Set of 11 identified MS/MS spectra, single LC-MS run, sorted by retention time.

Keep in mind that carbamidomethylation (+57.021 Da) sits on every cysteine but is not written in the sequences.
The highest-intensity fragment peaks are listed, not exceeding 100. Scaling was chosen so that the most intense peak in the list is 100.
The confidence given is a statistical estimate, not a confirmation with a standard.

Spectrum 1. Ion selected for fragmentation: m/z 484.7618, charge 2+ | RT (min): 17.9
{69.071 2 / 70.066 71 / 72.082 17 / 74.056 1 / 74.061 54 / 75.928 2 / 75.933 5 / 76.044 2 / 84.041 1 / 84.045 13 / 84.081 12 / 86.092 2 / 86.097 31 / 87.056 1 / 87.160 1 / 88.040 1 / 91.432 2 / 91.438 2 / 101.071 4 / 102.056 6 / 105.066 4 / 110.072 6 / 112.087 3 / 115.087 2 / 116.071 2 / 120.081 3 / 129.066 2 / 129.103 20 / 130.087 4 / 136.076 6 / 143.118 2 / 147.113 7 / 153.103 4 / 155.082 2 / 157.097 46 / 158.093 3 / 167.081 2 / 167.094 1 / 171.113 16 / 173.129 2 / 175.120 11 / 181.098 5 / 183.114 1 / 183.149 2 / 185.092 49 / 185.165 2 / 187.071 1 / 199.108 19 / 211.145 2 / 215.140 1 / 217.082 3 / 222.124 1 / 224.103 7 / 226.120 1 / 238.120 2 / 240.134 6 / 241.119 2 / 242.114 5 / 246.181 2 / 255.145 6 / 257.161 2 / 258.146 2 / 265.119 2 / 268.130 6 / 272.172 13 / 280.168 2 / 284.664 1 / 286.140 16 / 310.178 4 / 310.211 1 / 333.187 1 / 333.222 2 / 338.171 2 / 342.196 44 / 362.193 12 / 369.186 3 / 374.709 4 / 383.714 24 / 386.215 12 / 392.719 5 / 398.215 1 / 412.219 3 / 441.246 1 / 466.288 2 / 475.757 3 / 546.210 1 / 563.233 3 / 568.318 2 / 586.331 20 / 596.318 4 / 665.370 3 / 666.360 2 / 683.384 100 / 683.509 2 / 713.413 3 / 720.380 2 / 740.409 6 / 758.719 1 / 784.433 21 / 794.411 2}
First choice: SPTPTVNPR
Assignment confidence: secure
Ions assigned:
70.066 → P immonium
72.082 → V immonium
74.061 → T immonium
87.056 → N immonium
112.087 → R-17 immonium
157.097 → a(2)
158.093 → y(1)-17
167.081 → b(2)-18
171.113 → internal-PT-28
175.120 → y(1)
181.098 → internal-PT-18
185.092 → b(2)
199.108 → internal-PT
255.145 → y(2)-17
258.146 → a(3)
268.130 → b(3)-18
272.172 → y(2)
284.664 → y(5)-18^2
286.140 → b(3)
333.187 → y(6)-18^2
342.196 → y(6)^2
369.186 → y(3)-17
383.714 → y(7)-18^2
386.215 → y(3)
392.719 → y(7)^2
412.219 → internal-PTVN
441.246 → y(8)^2
475.757 → prec-18^2
568.318 → y(5)-18
586.331 → y(5)
665.370 → y(6)-18
666.360 → y(6)-17
683.384 → y(6)
784.433 → y(7)
794.411 → b(8)

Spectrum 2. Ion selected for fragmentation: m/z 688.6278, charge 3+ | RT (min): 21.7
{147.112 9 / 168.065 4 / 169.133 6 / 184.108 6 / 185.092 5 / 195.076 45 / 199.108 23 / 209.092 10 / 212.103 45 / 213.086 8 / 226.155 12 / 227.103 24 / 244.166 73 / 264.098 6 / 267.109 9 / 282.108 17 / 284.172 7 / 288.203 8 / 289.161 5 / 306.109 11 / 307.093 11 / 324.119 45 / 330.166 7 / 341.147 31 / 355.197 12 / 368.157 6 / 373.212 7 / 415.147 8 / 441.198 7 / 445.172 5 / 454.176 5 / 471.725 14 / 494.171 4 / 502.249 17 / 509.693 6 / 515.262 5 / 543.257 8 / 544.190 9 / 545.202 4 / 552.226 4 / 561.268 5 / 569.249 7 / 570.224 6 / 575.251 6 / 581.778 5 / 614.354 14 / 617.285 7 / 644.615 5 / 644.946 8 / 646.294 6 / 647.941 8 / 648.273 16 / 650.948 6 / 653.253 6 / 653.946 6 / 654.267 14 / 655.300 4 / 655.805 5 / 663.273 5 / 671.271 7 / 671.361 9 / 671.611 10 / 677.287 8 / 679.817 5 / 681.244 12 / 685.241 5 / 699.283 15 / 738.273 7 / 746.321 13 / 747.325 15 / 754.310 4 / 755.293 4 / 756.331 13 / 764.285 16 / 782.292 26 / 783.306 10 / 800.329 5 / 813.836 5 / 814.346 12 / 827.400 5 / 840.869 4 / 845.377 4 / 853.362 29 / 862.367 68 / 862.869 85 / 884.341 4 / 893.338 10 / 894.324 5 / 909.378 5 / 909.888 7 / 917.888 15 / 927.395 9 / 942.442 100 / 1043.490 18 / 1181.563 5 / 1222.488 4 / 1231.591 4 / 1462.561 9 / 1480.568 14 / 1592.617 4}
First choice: NPEPDSDEHTPVEDEEPK
Assignment confidence: secure
Ions assigned:
147.112 → y(1)
184.108 → a(2)
185.092 → internal-PD-28
195.076 → b(2)-17
199.108 → internal-TP
209.092 → internal-PE-18
212.103 → b(2)
213.086 → internal-PD
226.155 → y(2)-18
227.103 → internal-PE
244.166 → y(2)
267.109 → internal-EH
324.119 → b(3)-17
341.147 → b(3)
355.197 → y(3)-18
368.157 → internal-EHT
373.212 → y(3)
415.147 → internal-PDSD
441.198 → internal-PVED
471.725 → y(8)^2
502.249 → y(4)
544.190 → internal-PDSDE
575.251 → y(15)^3
581.778 → y(10)-18^2
617.285 → y(5)
646.294 → y(11)-18^2
655.300 → y(11)^2
655.805 → y(11)^2+i
681.244 → internal-PDSDEH
699.283 → internal-PVEDEE
746.321 → y(6)
747.325 → y(13)-18^2
755.293 → b(7)
756.331 → y(13)^2
813.836 → y(14)^2
845.377 → y(7)
853.362 → y(15)-18^2
862.367 → y(15)^2
862.869 → y(15)^2+i
884.341 → b(8)
917.888 → y(16)-18^2
942.442 → y(8)
1043.490 → y(9)

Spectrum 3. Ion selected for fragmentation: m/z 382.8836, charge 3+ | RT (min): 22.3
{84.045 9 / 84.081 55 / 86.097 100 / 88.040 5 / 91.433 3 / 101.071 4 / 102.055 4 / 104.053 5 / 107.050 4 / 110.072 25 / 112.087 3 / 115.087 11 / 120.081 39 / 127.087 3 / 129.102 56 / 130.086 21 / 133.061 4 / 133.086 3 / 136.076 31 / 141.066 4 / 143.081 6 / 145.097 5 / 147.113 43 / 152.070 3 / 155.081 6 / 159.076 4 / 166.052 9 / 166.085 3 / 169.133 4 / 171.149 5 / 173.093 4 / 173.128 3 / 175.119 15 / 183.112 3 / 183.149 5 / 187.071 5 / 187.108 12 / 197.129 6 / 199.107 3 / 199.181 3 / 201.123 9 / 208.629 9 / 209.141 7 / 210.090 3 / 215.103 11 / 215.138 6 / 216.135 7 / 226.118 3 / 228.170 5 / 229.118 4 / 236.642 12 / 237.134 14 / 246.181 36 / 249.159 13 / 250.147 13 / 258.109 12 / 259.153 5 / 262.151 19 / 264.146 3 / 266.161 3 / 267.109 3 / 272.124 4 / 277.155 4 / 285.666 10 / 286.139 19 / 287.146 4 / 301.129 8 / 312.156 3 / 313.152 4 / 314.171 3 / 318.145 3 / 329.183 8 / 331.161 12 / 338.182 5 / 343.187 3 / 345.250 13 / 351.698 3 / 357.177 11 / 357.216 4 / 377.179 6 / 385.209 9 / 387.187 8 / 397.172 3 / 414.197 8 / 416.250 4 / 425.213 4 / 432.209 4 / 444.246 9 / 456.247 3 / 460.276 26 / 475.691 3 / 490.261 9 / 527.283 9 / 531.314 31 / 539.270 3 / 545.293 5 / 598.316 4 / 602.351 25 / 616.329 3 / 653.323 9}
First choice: SKDLTAADVVK
Assignment confidence: secure
Ions assigned:
84.081 → K-17 immonium
86.097 → L/I immonium
88.040 → D immonium
129.102 → y(1)-18
130.086 → y(1)-17
147.113 → y(1)
166.085 → b(3)^2
173.128 → y(3)^2
199.107 → b(2)-17
216.135 → b(2)
228.170 → y(2)-18
246.181 → y(2)
258.109 → internal-AAD
264.146 → b(5)-18^2
266.161 → y(5)^2
286.139 → internal-ADV
313.152 → b(3)-18
314.171 → internal-DVV
331.161 → b(3)
345.250 → y(3)
357.177 → internal-AADV
357.216 → internal-KDL
385.209 → internal-ADVV
416.250 → a(4)
444.246 → b(4)
460.276 → y(4)
527.283 → b(5)-18
531.314 → y(5)
545.293 → b(5)
598.316 → b(6)-18
602.351 → y(6)
616.329 → b(6)

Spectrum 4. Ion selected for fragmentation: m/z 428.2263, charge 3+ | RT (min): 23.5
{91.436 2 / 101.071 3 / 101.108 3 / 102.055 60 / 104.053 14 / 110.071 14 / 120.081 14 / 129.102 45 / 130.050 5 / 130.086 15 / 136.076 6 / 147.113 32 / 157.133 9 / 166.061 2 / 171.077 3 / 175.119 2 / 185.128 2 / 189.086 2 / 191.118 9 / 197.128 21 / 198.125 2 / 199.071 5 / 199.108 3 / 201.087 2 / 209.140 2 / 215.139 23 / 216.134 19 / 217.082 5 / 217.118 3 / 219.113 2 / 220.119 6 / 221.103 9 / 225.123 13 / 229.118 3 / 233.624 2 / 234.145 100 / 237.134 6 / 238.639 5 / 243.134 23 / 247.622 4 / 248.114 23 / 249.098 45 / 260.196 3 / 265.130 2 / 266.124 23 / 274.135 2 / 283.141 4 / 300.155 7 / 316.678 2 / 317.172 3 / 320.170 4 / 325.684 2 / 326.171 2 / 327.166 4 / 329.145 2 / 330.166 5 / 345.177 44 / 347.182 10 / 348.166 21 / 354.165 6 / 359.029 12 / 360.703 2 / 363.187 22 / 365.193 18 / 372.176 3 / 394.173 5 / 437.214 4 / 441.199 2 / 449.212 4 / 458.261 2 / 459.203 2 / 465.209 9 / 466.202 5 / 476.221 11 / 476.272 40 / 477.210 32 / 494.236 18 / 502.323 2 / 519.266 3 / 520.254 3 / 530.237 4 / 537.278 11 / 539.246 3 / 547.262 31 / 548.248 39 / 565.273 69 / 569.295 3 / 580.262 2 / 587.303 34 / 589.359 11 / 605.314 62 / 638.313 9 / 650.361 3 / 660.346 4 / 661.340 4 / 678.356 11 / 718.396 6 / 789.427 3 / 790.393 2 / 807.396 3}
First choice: QHVEAIELESK
Assignment confidence: secure
Ions assigned:
101.071 → a(1)
101.108 → K immonium
102.055 → E immonium
110.071 → H immonium
129.102 → y(1)-18
130.086 → y(1)-17
147.113 → y(1)
157.133 → internal-AI-28
185.128 → internal-AI
189.086 → internal-ES-28
199.071 → internal-ES-18
201.087 → internal-EA
209.140 → internal-HV-28
215.139 → internal-IE-28
216.134 → y(2)-18
217.082 → internal-ES
217.118 → y(2)-17
225.123 → internal-IE-18
229.118 → internal-VE
234.145 → y(2)
237.134 → internal-HV
238.639 → y(4)^2
243.134 → internal-IE
247.622 → b(4)^2
248.114 → b(2)-18
249.098 → b(2)-17
266.124 → b(2)
274.135 → b(5)-18^2
283.141 → b(5)^2
300.155 → internal-VEA
330.166 → internal-LES
345.177 → y(3)-18
347.182 → b(3)-18
348.166 → b(3)-17
354.165 → internal-ELE-18
363.187 → y(3)
365.193 → b(3)
372.176 → internal-ELE
437.214 → internal-HVEA
458.261 → y(4)-18
476.221 → b(4)-18
476.272 → y(4)
477.210 → b(4)-17
494.236 → b(4)
537.278 → a(5)
547.262 → b(5)-18
548.248 → b(5)-17
565.273 → b(5)
569.295 → y(10)-17^2
587.303 → y(5)-18
605.314 → y(5)
650.361 → a(6)
660.346 → b(6)-18
678.356 → b(6)
718.396 → y(6)
789.427 → y(7)
807.396 → b(7)

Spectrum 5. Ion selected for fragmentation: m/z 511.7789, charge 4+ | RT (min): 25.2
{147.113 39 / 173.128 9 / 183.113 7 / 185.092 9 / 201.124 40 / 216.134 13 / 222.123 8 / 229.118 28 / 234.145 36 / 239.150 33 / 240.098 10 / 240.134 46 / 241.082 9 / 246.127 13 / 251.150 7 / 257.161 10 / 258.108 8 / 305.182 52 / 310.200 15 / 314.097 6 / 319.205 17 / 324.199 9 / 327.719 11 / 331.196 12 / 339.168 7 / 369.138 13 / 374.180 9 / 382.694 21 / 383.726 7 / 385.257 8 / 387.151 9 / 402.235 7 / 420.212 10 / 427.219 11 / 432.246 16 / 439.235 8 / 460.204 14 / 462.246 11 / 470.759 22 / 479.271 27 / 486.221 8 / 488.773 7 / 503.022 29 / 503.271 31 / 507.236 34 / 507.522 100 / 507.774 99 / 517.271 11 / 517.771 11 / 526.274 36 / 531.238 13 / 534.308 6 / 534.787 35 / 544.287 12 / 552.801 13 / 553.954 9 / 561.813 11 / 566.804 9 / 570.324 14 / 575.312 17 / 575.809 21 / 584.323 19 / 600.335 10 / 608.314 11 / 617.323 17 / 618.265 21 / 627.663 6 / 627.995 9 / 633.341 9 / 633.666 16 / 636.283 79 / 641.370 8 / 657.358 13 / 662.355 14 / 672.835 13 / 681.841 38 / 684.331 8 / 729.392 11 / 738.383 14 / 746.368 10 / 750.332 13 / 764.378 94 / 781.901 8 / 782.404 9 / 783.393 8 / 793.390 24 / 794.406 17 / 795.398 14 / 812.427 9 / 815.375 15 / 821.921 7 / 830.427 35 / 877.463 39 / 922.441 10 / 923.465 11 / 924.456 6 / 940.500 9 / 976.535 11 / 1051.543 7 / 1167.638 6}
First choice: KQKPSLEEQVIKESDASK
Assignment confidence: secure
Ions assigned:
147.113 → y(1)
173.128 → internal-SL-28
183.113 → internal-SL-18
185.092 → internal-PS
201.124 → internal-SL
216.134 → y(2)-18
234.145 → y(2)
239.150 → b(2)-18
240.098 → internal-EQ-18
240.134 → b(2)-17
257.161 → b(2)
258.108 → internal-EQ
305.182 → y(3)
369.138 → internal-EEQ-18
374.180 → y(7)-17^2
382.694 → y(7)^2
385.257 → b(3)
387.151 → internal-EEQ
420.212 → y(4)
427.219 → internal-PSLE
439.235 → y(8)^2
460.204 → internal-KESD
462.246 → b(8)-17^2
470.759 → b(8)^2
486.221 → internal-EEQV
488.773 → y(9)^2
507.236 → y(5)
507.522 → prec-17^4
507.774 → prec-17^4+i
526.274 → b(9)-17^2
534.787 → b(9)^2
544.287 → y(10)-17^2
552.801 → y(10)^2
553.954 → y(15)^3
575.312 → b(10)-18^2
575.809 → b(10)-17^2
584.323 → b(10)^2
608.314 → y(11)-18^2
617.323 → y(11)^2
633.341 → b(17)^3
636.283 → y(6)
672.835 → y(12)-18^2
681.841 → y(12)^2
738.383 → y(13)^2
746.368 → y(7)-18
764.378 → y(7)
781.901 → y(14)^2
782.404 → y(14)^2+i
830.427 → y(15)^2
877.463 → y(8)
976.535 → y(9)
1051.543 → b(9)-17
1167.638 → b(10)
Likely co-fragmented peptide: VEMLM(ox)APSK/2 at m/z 511.26, with b(2) 229.118, y(3) 331.196, y(4) 402.235, y(6) 662.355, y(7) 793.390, y(8) 922.441

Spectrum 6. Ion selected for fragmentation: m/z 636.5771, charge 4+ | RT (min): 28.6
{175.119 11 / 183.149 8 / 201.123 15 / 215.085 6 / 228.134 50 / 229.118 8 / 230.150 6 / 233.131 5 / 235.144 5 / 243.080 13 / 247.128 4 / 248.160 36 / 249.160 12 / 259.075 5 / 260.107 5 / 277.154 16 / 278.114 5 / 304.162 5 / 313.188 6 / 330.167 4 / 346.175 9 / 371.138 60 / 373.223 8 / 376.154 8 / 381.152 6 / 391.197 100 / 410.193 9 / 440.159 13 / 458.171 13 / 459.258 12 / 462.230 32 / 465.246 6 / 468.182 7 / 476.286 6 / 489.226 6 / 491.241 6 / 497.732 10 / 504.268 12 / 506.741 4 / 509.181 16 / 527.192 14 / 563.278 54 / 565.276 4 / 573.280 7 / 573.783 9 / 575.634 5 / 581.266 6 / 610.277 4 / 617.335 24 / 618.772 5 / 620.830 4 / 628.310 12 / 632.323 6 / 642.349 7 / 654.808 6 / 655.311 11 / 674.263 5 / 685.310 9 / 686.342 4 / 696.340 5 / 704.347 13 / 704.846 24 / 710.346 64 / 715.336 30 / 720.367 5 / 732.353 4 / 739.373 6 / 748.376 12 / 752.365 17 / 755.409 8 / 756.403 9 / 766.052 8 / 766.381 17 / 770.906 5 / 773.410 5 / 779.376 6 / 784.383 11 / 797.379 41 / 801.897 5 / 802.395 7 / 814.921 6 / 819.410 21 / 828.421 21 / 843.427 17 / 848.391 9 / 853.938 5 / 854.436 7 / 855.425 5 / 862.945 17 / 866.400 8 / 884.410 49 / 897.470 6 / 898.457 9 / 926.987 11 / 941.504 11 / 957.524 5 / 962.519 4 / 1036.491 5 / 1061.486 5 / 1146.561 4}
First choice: KVEM(ox)LMAPSKEQDVLLSHQDTK
Assignment confidence: probable
Ions assigned:
230.150 → y(2)-18
248.160 → y(2)
313.188 → internal-PSK
376.154 → internal-VEM(ox)
381.152 → internal-HQD
468.182 → internal-SHQD
491.241 → y(4)
575.634 → y(15)^3
617.335 → b(5)
628.310 → y(5)
632.323 → prec-17^4
686.342 → b(12)-17^2
715.336 → y(6)
748.376 → b(6)
752.365 → b(13)^2
755.409 → b(7)-64
766.052 → b(20)^3
766.381 → b(20)^3+i
770.906 → y(13)^2
801.897 → b(14)^2
802.395 → b(7)-17
819.410 → b(7)
828.421 → y(7)
853.938 → y(15)-18^2
854.436 → y(15)-17^2
862.945 → y(15)^2
898.457 → y(16)^2
941.504 → y(8)

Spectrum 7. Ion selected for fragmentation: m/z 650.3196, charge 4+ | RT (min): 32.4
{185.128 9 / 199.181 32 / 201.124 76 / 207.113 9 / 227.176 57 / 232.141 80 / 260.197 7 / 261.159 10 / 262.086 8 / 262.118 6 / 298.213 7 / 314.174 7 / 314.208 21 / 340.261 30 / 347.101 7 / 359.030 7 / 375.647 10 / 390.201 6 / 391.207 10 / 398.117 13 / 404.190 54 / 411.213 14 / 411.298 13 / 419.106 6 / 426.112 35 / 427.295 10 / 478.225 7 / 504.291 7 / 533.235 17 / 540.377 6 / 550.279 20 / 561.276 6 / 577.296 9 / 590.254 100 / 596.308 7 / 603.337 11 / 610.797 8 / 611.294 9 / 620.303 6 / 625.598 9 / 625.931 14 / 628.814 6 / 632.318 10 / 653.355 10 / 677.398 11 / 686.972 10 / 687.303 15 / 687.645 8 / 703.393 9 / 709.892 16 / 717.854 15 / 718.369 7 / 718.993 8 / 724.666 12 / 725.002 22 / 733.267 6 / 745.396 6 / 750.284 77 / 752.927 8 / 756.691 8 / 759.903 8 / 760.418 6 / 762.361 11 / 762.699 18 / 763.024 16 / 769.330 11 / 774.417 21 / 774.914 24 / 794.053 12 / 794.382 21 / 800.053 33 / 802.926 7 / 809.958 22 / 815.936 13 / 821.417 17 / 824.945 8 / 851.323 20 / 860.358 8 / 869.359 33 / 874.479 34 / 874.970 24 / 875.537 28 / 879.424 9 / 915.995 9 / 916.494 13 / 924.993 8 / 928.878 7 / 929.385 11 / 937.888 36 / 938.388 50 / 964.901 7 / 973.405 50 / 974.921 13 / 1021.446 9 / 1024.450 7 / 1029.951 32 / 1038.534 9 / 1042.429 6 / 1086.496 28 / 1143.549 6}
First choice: TVILLLAHGSRDEVNETCGEGDGR
Assignment confidence: secure
Ions assigned:
185.128 → internal-LA
199.181 → internal-IL-28
201.124 → b(2)
227.176 → internal-IL
232.141 → y(2)
262.086 → internal-TC
298.213 → internal-LLA
314.208 → b(3)
340.261 → internal-ILL
347.101 → internal-CGE
375.647 → y(7)^2
404.190 → y(4)
411.298 → internal-LLLA
427.295 → b(4)
533.235 → y(5)
540.377 → b(5)
590.254 → y(6)
625.598 → y(17)^3
625.931 → y(17)^3+i
686.972 → y(19)^3
687.303 → y(19)^3+i
703.393 → b(13)^2
724.666 → y(20)^3
725.002 → y(20)^3+i
733.267 → y(7)-17
750.284 → y(7)
752.927 → b(14)^2
762.361 → y(21)^3
762.699 → y(21)^3+i
800.053 → y(22)^3
809.958 → b(15)^2
851.323 → y(8)
860.358 → y(16)-18^2
869.359 → y(16)^2
874.479 → b(16)^2
915.995 → b(17)-18^2
916.494 → b(17)-17^2
924.993 → b(17)^2
928.878 → y(17)-18^2
929.385 → y(17)-17^2
937.888 → y(17)^2
938.388 → y(17)^2+i
964.901 → y(18)-17^2
973.405 → y(18)^2
1021.446 → y(19)-17^2
1029.951 → y(19)^2
1086.496 → y(20)^2

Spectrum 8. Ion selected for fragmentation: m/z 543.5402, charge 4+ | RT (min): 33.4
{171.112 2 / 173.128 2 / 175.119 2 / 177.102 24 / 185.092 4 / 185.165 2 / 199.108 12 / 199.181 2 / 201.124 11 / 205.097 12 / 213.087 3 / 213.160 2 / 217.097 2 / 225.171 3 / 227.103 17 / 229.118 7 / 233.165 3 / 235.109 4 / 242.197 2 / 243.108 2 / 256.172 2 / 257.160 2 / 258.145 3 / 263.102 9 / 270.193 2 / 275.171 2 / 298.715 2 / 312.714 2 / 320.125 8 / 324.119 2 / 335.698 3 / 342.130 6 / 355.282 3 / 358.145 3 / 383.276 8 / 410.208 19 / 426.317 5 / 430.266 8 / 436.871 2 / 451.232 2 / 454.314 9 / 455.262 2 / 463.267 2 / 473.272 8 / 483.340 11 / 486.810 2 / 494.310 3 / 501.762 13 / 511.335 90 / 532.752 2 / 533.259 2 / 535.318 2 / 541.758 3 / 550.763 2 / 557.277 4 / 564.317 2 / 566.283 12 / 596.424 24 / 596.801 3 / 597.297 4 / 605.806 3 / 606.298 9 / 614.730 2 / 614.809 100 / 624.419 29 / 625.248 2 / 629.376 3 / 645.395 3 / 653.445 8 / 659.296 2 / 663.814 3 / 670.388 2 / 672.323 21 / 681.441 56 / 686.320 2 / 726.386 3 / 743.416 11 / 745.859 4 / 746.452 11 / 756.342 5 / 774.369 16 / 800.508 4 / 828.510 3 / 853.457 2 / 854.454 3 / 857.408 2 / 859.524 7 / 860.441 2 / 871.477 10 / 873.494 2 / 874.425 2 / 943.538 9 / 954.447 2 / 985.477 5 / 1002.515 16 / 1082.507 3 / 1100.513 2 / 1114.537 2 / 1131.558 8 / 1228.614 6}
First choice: RILAGLGFDPEMQNRPTQK
Assignment confidence: secure
Ions assigned:
171.112 → internal-GL
177.102 → internal-GF-28
185.092 → internal-DP-28
199.108 → internal-PT
205.097 → internal-GF
213.087 → internal-DP
227.103 → internal-PE
235.109 → internal-FD-28
242.197 → a(2)
243.108 → internal-QN
256.172 → b(5)^2
257.160 → y(2)-18
258.145 → y(2)-17
263.102 → internal-FD
270.193 → b(2)
275.171 → y(2)
312.714 → b(6)^2
320.125 → internal-GFD
324.119 → internal-DPE-18
342.130 → internal-DPE
355.282 → a(3)
358.145 → internal-PEM
383.276 → b(3)
410.208 → y(10)^3
426.317 → a(4)
454.314 → b(4)
455.262 → y(4)-18
463.267 → b(9)-18^2
473.272 → y(4)
483.340 → a(5)
494.310 → b(5)-17
501.762 → y(8)^2
511.335 → b(5)
557.277 → y(9)-18^2
566.283 → y(9)^2
596.424 → a(6)
605.806 → y(10)-18^2
606.298 → y(10)-17^2
614.809 → y(10)^2
624.419 → b(6)
629.376 → y(5)
653.445 → a(7)
663.814 → y(11)-17^2
672.323 → y(11)^2
681.441 → b(7)
726.386 → y(6)-17
743.416 → y(6)
745.859 → y(12)^2
756.342 → internal-PEMQNR
774.369 → y(13)^2
828.510 → b(8)
853.457 → y(7)-18
854.454 → y(7)-17
871.477 → y(7)
943.538 → b(9)
1002.515 → y(8)
1114.537 → y(9)-17
1131.558 → y(9)
1228.614 → y(10)

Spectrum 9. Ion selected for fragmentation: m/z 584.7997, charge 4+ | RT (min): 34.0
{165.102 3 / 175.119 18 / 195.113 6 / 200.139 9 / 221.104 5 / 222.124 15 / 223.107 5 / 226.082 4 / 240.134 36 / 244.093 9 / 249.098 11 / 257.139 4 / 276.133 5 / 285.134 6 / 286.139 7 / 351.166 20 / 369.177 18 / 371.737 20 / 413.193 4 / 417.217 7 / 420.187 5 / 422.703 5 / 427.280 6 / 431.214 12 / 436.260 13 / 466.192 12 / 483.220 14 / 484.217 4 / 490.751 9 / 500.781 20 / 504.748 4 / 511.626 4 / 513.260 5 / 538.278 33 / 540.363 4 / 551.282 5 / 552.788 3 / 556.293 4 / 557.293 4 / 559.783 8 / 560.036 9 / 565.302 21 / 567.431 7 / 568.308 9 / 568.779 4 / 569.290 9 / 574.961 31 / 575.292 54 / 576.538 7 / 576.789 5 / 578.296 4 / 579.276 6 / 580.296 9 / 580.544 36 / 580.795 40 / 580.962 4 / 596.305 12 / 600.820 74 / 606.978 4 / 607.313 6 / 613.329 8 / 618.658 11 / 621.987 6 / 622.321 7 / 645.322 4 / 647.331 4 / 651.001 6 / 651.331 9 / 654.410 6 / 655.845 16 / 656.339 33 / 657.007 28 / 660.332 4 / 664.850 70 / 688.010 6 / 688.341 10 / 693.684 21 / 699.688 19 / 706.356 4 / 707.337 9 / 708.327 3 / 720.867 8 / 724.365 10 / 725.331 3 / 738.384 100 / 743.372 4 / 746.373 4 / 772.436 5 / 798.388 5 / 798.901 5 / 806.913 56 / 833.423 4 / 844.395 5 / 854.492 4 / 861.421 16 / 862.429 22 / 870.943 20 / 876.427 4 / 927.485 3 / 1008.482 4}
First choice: (pyro)-QKENIQHFQAEEEANLLRR
Assignment confidence: secure
Ions assigned:
175.119 → y(1)
222.124 → b(2)-18
223.107 → b(2)-17
226.082 → internal-EN-18
240.134 → b(2)
244.093 → internal-EN
257.139 → internal-HF-28
276.133 → internal-FQ
285.134 → internal-HF
351.166 → b(3)-18
369.177 → b(3)
371.737 → y(6)^2
413.193 → internal-QHF
422.703 → b(7)-17^2
427.280 → y(3)-17
431.214 → b(7)^2
436.260 → y(7)^2
466.192 → b(4)-17
483.220 → b(4)
500.781 → y(8)^2
504.748 → b(8)^2
538.278 → y(13)^3
540.363 → y(4)-17
556.293 → y(9)-18^2
565.302 → y(9)^2
568.308 → a(5)
568.779 → b(9)^2
578.296 → b(5)-18
579.276 → b(5)-17
580.296 → prec-18^4
580.544 → prec-17^4
580.795 → prec-17^4+i
580.962 → y(14)^3
596.305 → b(5)
600.820 → y(10)^2
618.658 → y(15)^3
654.410 → y(5)-17
655.845 → y(11)-18^2
656.339 → y(11)-17^2
664.850 → y(11)^2
699.688 → y(17)^3
706.356 → b(6)-18
707.337 → b(6)-17
724.365 → b(6)
738.384 → y(12)^2
806.913 → y(13)^2
833.423 → a(7)
844.395 → b(7)-17
854.492 → y(7)-17
861.421 → b(7)
862.429 → y(14)-17^2
870.943 → y(14)^2
927.485 → y(15)^2
1008.482 → b(8)

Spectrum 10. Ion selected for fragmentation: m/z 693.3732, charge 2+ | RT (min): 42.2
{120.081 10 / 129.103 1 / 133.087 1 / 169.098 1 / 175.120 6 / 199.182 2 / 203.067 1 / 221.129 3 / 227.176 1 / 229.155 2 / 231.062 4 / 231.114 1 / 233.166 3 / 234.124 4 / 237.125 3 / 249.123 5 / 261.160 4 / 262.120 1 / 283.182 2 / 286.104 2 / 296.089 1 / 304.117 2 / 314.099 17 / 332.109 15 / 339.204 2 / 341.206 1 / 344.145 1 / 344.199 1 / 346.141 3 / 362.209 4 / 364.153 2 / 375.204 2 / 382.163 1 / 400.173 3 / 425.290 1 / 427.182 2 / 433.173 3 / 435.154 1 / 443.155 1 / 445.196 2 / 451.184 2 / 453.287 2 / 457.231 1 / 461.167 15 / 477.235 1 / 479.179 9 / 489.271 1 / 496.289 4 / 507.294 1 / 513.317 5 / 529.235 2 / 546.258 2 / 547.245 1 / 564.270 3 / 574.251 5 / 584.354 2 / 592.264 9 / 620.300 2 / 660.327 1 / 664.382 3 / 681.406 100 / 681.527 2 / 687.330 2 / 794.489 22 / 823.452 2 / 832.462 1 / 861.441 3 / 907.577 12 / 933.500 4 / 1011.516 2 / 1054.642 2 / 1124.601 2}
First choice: DDTFLLPAPLQR
Assignment confidence: secure
Ions assigned:
120.081 → F immonium
169.098 → internal-PA
175.120 → y(1)
199.182 → internal-LL-28
203.067 → a(2)
221.129 → internal-TF-28
227.176 → internal-LL
231.062 → b(2)
231.114 → internal-TF-18
233.166 → internal-FL-28
249.123 → internal-TF
261.160 → internal-FL
304.117 → a(3)
314.099 → b(3)-18
332.109 → b(3)
339.204 → internal-PLQ
341.206 → y(6)^2
344.199 → internal-TFL-18
346.141 → internal-DTF-18
362.209 → internal-TFL
364.153 → internal-DTF
451.184 → a(4)
461.167 → b(4)-18
477.235 → internal-DTFL
479.179 → b(4)
496.289 → y(4)-17
507.294 → internal-PAPLQ
513.317 → y(4)
564.270 → a(5)
574.251 → b(5)-18
584.354 → y(5)
592.264 → b(5)
664.382 → y(6)-17
681.406 → y(6)
687.330 → b(6)-18
794.489 → y(7)
907.577 → y(8)
1054.642 → y(9)

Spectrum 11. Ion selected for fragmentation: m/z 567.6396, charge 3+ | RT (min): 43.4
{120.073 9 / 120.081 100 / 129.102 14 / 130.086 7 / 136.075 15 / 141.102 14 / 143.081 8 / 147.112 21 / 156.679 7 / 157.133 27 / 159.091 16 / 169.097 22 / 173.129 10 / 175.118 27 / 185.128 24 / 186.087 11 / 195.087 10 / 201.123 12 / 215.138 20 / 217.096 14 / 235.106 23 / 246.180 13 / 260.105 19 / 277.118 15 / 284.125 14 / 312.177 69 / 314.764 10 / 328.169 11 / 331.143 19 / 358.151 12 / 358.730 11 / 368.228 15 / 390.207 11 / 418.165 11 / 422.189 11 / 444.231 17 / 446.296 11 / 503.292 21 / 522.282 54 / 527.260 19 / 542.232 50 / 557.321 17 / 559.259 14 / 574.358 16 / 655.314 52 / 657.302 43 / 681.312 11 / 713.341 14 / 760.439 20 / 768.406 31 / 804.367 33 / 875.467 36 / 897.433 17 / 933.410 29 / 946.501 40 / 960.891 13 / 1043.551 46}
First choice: LAGMALTPADWQTVVK
Assignment confidence: secure
Ions assigned:
129.102 → y(1)-18
130.086 → y(1)-17
147.112 → y(1)
157.133 → a(2)
159.091 → W immonium
173.129 → y(3)^2
185.128 → b(2)
215.138 → y(4)-17^2
246.180 → y(2)
260.105 → internal-AGM
284.125 → internal-PAD
331.143 → internal-AGMA
444.231 → b(5)
446.296 → y(4)
522.282 → y(9)^2
557.321 → b(6)
574.358 → y(5)
760.439 → y(6)
875.467 → y(7)
946.501 → y(8)
1043.551 → y(9)

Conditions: Material from Mus musculus was analysed. Cleavage enzyme: trypsin. Fragmentation by HCD; spectra measured on Q Exactive.